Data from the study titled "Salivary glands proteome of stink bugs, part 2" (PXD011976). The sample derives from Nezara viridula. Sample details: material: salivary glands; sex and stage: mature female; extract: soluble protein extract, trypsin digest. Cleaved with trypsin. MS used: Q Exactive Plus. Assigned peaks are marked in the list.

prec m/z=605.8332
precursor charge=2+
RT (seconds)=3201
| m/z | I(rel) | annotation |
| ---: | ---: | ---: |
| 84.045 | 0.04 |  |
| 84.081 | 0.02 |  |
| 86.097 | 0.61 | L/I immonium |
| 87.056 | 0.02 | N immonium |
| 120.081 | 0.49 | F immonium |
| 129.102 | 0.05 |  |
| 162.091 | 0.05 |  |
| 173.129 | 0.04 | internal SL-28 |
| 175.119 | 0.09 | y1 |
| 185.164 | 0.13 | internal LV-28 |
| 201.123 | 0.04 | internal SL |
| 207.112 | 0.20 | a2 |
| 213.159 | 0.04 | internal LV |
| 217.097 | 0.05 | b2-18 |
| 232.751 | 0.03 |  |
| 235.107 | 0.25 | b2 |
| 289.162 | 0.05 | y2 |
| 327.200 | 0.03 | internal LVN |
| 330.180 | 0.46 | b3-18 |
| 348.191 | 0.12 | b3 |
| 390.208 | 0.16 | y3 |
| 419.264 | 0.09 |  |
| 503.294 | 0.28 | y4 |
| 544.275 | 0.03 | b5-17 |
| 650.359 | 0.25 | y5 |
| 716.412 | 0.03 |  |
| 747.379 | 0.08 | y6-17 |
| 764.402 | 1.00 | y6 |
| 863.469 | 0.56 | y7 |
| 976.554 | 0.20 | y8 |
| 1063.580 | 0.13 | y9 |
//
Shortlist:
  FSLVNFLTNR, probability 99%
PTMs: none | Formula: C56H87N15O15 | Precursor mass error: +1.0 ppm | Explained intensity: 95% | Backbone bonds with an ion: 9 of 9 | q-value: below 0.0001 | Precursor neutral mass: 1209.652 Da